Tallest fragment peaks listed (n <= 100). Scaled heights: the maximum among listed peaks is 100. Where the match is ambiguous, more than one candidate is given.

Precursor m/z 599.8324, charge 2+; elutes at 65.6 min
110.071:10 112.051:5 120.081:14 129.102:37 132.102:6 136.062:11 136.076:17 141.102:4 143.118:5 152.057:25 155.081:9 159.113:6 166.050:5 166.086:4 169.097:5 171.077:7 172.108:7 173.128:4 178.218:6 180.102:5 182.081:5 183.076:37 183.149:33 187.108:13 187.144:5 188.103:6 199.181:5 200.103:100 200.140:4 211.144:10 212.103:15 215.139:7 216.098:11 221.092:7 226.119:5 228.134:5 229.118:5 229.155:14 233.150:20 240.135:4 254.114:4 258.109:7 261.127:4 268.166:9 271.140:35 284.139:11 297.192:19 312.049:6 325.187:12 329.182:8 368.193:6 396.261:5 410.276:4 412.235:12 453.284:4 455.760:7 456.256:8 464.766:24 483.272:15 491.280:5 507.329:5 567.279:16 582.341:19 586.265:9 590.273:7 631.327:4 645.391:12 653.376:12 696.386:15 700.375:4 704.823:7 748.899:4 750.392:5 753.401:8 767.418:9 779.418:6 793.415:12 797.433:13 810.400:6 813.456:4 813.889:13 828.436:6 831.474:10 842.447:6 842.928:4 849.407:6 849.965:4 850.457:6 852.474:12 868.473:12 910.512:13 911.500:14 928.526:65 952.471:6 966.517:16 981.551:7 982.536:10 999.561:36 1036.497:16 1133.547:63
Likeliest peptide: AQAPWKAVNTL, secure, 99%
PTMs: none | Theoretical neutral mass: 1197.6506 Da | Precursor error: -0.3 ppm | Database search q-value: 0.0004 | Taxon: Homo sapiens | Measured neutral mass: 1197.650 Da
Fragment ions: 132.102 [y1]; 172.108 [a2]; 183.076 [b2-NH3]; 200.103 [b2]; 215.139 [y2-H2O]; 233.150 [y2]; 254.114 [b3-NH3]; 271.140 [b3]; 329.182 [y3-H2O]; 368.193 [b4]; 412.235 [internal PWK]; 455.760 [y8-H2O^2]; 456.256 [y8-NH3^2]; 464.766 [y8^2]; 483.272 [internal APWK]; 491.280 [y9-H2O^2]; 582.341 [internal PWKAV]; 645.391 [y6]; 696.386 [internal PWKAVN]; 753.401 [b7]; 813.456 [y7-H2O]; 831.474 [y7]; 852.474 [b8]; 910.512 [y8-H2O]; 911.500 [y8-NH3]; 928.526 [y8]; 966.517 [b9]; 981.551 [y9-H2O]; 982.536 [y9-NH3]; 999.561 [y9]

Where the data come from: The sample derives from Homo sapiens. Experimental condition: extract: HLA-I bound peptides (immunoprecipitation). The experiment did not involve protease digestion of the sample. The measurements used Orbitrap Fusion Lumos as the mass spectrometer and HCD for fragmentation.